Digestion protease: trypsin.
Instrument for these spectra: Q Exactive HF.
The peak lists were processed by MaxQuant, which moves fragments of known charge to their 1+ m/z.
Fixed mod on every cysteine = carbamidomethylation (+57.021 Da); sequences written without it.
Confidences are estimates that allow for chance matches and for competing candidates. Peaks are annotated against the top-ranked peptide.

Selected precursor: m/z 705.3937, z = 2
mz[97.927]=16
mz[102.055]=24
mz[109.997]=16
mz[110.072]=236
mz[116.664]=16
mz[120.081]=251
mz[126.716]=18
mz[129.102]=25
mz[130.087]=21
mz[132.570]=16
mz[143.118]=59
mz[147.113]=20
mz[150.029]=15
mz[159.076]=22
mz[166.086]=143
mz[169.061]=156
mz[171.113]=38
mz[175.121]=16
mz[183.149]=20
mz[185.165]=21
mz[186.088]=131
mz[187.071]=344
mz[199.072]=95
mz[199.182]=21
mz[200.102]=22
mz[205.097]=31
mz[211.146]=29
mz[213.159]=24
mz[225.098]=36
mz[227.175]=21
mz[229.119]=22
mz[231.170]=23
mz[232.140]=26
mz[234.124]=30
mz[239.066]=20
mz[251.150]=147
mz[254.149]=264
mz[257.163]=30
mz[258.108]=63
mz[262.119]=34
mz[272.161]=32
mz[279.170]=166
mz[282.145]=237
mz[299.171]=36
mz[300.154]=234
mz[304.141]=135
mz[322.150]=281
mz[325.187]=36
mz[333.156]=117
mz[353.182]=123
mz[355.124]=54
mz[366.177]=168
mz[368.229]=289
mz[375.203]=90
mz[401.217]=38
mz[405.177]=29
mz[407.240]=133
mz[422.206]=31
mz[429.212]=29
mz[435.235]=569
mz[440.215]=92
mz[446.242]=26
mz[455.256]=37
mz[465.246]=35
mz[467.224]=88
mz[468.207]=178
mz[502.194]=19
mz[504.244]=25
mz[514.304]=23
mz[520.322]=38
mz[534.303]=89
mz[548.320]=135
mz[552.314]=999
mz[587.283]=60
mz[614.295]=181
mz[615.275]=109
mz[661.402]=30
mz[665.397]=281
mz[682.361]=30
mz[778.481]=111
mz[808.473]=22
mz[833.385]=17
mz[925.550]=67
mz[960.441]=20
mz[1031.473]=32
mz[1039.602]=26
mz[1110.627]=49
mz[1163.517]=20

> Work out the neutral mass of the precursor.
Applying (m/z − 1.00728) × 2 yields 1408.773 Da.

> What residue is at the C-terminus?
Residue: valine (V).

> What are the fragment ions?
102.055 is a1, 110.072 is imm(H), 120.081 is imm(F), 143.118 is int GI-28, 159.076 is a2, 169.061 is b2-18, 171.113 is int GI, 183.149 is int LP-28, 186.088 is int AN, 187.071 is b2, 199.182 is int LL-28, 211.146 is int LP, 213.159 is y2-18, 225.098 is int SH, 227.175 is int LL, 231.170 is y2, 234.124 is int NF-28, 251.150 is int HL, 262.119 is int NF, 272.161 is a3, 282.145 is b3-18, 299.171 is int IAN, 300.154 is b3, 304.141 is int PSH-18, 322.150 is int PSH, 333.156 is int ANF, 353.182 is b4-18, 368.229 is y3, 375.203 is int NFL, 435.235 is int LPSH, 446.242 is int IANF, 455.256 is y4, 467.224 is b5-18, 468.207 is b5-17, 534.303 is y5-18, 552.314 is y5, 614.295 is b6-18, 615.275 is b6-17, 665.397 is y6, 778.481 is y7, 925.550 is y8, 1039.602 is y9, 1110.627 is y10

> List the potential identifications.
EGIANFLLPSHLV
Confidence in the match: 0.99

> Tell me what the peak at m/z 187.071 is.
m/z 187.071 is identified as b2, representing the first 2 residues (EG), charge 1+.

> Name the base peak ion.
m/z 552.314 is labelled y5, which refers to the last 5 residues (PSHLV), charge 1+.